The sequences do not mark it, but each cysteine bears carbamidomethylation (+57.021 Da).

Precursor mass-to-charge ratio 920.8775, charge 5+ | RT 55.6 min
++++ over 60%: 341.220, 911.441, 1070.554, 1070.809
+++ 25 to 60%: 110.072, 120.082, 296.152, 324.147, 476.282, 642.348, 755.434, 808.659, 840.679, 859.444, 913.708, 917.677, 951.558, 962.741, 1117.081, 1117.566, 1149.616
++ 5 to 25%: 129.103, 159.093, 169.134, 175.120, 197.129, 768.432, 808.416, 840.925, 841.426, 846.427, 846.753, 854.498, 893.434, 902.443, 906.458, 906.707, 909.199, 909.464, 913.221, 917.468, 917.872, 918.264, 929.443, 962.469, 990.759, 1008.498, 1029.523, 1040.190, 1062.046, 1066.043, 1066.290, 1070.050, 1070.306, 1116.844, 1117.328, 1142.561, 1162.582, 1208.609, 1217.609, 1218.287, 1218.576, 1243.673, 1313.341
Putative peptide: HWNEWGAFQPQMQSLRRLRDKQWHLEGSFPVLATEPPK (60%)
Matched peaks: 341.220 y3 +PPK; 642.348 y6 +ATE; 755.434 y7 +L; 854.498 y8 +V; 951.558 y9 +P; 476.282 y9^2; 324.147 b2 +HW; 846.427 b20^3; 129.103 y1-H2O; 296.152 a2; 917.468 prec-NH3^5; 110.072 Imm-H; 120.082 Imm-F; 159.093 Imm-W

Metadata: Sample: Homo sapiens. The enzyme used for digestion was trypsin. Method used for fragmentation: HCD.